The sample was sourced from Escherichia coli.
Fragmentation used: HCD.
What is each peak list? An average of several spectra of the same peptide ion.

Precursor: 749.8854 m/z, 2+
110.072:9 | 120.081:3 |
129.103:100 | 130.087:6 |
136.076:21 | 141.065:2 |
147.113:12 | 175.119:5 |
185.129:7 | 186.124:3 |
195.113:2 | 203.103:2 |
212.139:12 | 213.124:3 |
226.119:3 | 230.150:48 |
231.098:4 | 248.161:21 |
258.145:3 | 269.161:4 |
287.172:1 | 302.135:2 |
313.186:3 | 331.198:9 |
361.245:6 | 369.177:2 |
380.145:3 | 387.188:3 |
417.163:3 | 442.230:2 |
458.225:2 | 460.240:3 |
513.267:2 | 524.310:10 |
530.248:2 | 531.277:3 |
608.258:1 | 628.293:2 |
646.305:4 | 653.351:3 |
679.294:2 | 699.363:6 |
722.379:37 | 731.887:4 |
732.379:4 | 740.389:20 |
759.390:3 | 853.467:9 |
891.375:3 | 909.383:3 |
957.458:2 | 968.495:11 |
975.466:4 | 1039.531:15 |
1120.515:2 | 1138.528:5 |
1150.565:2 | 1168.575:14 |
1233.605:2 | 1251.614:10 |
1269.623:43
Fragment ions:
147.11	y1
248.16	y2
361.25	y3
524.31	y4
653.35	y5
740.39	y6
853.47	y7
968.50	y8
1039.53	y9
1168.58	y10
1269.62	y11
699.36	y12++
230.15	b2
331.20	b3
460.24	b4
531.28	b5
646.31	b6
759.39	b7
975.47	b9
1138.53	b10
1251.61	b11
129.10	y1-H2O
130.09	y1-NH3
722.38	y6-H2O
1150.57	y10-H2O
212.14	b2-H2O
213.12	b2-NH3
313.19	b3-H2O
442.23	b4-H2O
513.27	b5-H2O
628.29	b6-H2O
957.46	b9-H2O
1120.52	b10-H2O
1233.61	b11-H2O
203.10	int(TE-CO)
231.10	int(TE)
302.14	int(TEA)
380.15	int(SEY)
387.19	int(ADIS)
417.16	int(TEAD)
136.08	Y immonium
Proposed peptide: TKTEADISEYITK - very strong, 99%
Modified residues: none
Molecular formula: C65H107N15O25
Monoisotopic mass: 1497.7563 Da
Intensity explained: 88%
Cleavages seen: 12 of 12
Residues whose order the peaks leave open: none